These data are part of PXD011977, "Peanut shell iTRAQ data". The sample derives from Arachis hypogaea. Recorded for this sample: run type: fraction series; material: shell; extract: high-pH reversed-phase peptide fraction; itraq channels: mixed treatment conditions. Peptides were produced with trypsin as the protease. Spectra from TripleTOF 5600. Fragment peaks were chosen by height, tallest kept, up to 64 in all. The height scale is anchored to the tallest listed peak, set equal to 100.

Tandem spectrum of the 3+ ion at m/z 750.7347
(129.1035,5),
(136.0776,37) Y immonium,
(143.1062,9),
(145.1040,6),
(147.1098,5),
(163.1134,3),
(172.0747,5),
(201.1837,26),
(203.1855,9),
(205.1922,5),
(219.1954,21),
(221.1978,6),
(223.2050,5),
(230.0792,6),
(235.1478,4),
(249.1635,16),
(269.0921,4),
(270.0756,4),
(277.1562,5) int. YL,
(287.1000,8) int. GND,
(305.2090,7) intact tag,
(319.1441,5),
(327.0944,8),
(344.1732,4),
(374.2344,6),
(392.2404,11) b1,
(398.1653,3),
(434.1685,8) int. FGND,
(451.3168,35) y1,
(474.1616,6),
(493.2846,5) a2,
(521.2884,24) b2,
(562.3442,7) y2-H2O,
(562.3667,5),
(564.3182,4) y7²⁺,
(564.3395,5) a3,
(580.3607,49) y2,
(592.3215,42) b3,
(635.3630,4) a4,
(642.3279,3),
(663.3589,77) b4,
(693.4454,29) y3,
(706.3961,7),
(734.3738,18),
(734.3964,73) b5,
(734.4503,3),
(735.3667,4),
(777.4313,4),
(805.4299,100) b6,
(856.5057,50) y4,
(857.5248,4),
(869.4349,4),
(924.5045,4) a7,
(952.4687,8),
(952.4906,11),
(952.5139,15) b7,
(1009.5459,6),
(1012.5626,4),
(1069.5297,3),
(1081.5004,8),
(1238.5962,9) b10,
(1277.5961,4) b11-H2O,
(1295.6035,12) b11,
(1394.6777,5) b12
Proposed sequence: (itraq8)-SEAAAAFGNDGVYLEK(itraq8) [99%]
Modifications: an iTRAQ 8-plex tag on the N-terminus and an iTRAQ 8-plex tag on K16; Share of listed intensity explained: 71%; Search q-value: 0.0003; Observed mass: 2249.182 Da